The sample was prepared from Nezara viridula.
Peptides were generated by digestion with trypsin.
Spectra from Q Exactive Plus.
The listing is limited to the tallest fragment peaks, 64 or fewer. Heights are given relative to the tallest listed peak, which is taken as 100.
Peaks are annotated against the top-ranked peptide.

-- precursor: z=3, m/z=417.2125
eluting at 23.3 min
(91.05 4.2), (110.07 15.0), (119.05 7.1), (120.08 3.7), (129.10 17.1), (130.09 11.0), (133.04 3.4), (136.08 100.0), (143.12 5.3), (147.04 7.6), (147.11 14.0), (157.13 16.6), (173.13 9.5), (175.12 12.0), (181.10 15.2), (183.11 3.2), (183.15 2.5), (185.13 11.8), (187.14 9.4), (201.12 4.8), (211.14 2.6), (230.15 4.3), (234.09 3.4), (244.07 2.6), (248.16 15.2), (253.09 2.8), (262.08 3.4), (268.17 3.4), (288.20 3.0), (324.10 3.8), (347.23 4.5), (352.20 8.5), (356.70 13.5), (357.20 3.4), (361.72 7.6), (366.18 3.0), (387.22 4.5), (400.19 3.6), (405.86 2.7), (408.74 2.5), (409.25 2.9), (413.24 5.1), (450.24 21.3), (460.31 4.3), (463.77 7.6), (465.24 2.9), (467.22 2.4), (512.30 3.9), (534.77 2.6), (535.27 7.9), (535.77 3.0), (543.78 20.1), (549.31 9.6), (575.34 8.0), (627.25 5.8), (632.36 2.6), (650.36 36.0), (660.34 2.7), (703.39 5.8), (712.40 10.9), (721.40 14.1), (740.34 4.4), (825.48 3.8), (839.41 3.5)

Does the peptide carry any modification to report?
Modified: yes (carbamidomethylation on C2).

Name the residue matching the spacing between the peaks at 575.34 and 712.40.
Between the peaks lies a gap of 137.06, matching histidine (H), for which the residue mass is 137.06.

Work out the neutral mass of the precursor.
Applying (m/z − 1.00728) × 3 yields 1248.616 Da.

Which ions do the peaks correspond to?
* 147.11 = y1
* 248.16 = y2
* 347.23 = y3
* 460.31 = y4
* 575.34 = y5
* 712.40 = y6
* 356.70 = y6^2+
* 825.48 = y7
* 413.24 = y7^2+
* 463.77 = y8^2+
* 543.78 = y9^2+
* 324.10 = b2
* 129.10 = y1-H2O
* 130.09 = y1-NH3
* 230.15 = y2-H2O
* 534.77 = y9-H2O^2+
* 535.27 = y9-NH3^2+
* 173.13 = internal VT-CO
* 183.11 = internal VT-H2O
* 201.12 = internal VT
* 234.09 = internal C[+57.0215]T-CO
* 244.07 = internal C[+57.0215]T-H2O
* 253.09 = internal HD
* 262.08 = internal C[+57.0215]T
* 352.20 = internal TLH
* 366.18 = internal LHD
* 465.24 = internal HDIV
* 110.07 = Imm-H
* 133.04 = Imm-C(cam)
* 136.08 = Imm-Y

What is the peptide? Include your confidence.
YC[+57.0215]TLHDIVTK (high, 99%)
Likely interfering peptide: LATVFQR, 2+, precursor 417.75. Ions: y1 175.12, b2 185.13, y3 450.24, y4 549.31, y5 650.36, y6 721.40